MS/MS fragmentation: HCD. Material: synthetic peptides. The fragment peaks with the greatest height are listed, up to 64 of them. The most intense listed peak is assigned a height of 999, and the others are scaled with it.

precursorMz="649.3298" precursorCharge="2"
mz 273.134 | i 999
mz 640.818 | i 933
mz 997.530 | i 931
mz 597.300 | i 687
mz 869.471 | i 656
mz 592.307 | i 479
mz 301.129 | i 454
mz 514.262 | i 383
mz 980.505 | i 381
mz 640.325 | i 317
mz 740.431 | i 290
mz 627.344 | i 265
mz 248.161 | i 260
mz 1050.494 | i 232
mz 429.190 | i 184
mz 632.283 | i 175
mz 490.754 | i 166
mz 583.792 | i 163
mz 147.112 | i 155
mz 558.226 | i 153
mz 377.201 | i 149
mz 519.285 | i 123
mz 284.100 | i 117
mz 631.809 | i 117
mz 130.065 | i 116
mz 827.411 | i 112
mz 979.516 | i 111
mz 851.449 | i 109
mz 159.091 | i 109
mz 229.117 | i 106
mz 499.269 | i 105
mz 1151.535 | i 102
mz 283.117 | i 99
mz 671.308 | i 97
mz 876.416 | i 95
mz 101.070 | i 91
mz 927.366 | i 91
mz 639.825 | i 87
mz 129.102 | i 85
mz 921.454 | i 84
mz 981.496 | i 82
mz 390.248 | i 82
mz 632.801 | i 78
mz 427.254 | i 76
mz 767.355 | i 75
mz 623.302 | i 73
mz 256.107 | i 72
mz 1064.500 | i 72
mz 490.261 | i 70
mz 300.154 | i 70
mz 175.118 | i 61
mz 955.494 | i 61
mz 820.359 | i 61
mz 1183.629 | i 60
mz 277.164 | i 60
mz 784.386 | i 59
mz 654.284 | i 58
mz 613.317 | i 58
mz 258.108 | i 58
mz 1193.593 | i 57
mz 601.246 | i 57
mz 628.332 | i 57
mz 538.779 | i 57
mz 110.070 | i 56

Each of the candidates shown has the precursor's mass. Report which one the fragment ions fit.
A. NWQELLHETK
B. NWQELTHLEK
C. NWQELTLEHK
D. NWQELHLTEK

The answer is A. b and y ions matched to peaks: 19 for A, 13 for B, 13 for C and 15 for D.

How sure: 0.99
Peak assignments: 101.070 [Imm-Q] | 110.070 [Imm-H] | 129.102 [y1-H2O+] | 147.112 [y1+] | 159.091 [Imm-W] | 248.161 [y2+] | 258.108 [internal QE] | 273.134 [a2+] | 283.117 [b2-H2O+] | 284.100 [b2-NH3+] | 301.129 [b2+] | 377.201 [y3+] | 429.190 [b3+] | 490.261 [y8-H2O++] | 490.754 [y8-NH3++] | 499.269 [y8++] | 514.262 [y4+] | 558.226 [b4+] | 583.792 [y9-NH3++] | 592.307 [y9++] | 627.344 [y5+] | 640.325 [parent-H2O++] | 640.818 [parent-NH3++] | 654.284 [b5-NH3+] | 671.308 [b5+] | 740.431 [y6+] | 784.386 [b6+] | 851.449 [y7-H2O+] | 869.471 [y7+] | 921.454 [b7+] | 979.516 [y8-H2O+] | 980.505 [y8-NH3+] | 997.530 [y8+] | 1050.494 [b8+] | 1151.535 [b9+] | 1183.629 [y9+]